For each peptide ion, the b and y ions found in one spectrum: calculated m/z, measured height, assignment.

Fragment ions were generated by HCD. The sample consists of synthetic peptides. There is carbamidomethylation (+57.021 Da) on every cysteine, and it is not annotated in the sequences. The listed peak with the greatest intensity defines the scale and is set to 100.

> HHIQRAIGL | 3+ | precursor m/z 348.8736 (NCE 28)
132.102 41 y1+
138.066 4 b2++
189.123 27 y2+
258.638 1 b4++
275.125 47 b2+
336.688 52 b5++
372.207 96 b6++
388.209 5 b3+
428.749 36 b7++
457.259 100 b8++
516.268 2 b4+
529.346 9 y5+
657.404 9 y6+
743.406 6 b6+

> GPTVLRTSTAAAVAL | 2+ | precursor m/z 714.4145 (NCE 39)
132.102 43 y1+
155.081 21 b2+
203.139 52 y2+
256.129 16 b3+
355.198 6 b4+
457.259 4 b9++
492.777 12 b10++
528.296 10 b11++
613.349 12 b13++
624.383 17 b6+
812.462 10 b8+
913.510 12 b9+
984.547 37 b10+
1055.584 66 b11+
1126.621 100 b12+
1225.690 9 b13+

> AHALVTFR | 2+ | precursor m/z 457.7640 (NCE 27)
175.119 4 y1+
209.103 65 b2+
280.140 21 b3+
322.187 2 y2+
393.224 4 b4+
422.245 42 y7++
423.235 6 y3+
492.293 2 b5+
522.303 14 y4+
635.388 31 y5+
706.425 100 y6+
843.484 1 y7+

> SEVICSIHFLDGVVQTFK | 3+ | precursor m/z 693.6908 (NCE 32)
147.113 7 y1+
217.082 100 b2+
294.181 11 y2+
316.150 33 b3+
395.229 10 y3+
429.234 3 b4+
523.287 8 y4+
622.356 11 y5+
645.846 20 y11++
702.388 3 y12++
721.424 2 y6+
745.904 10 y13++
778.446 16 y7+
825.919 41 y14++
882.461 33 y15++
893.473 14 y8+
926.440 1 b8+
931.995 26 y16++
1006.557 14 y9+
1153.625 17 y10+
1290.684 12 y11+
1358.641 1 b12+
1403.768 1 y12+
1490.800 2 y13+

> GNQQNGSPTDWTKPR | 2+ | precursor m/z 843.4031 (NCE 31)
172.072 5 b2+
175.119 14 y1+
272.172 60 y2+
300.130 21 b3+
400.267 15 y3+
428.189 8 b4+
500.764 3 y8++
501.314 13 y4+
542.232 7 b5+
687.394 40 y5+
693.842 8 y12++
757.871 8 y13++
802.421 10 y6+
1000.521 100 y8+
1087.553 17 y9+
1144.575 48 y10+
1258.617 48 y11+
1386.676 15 y12+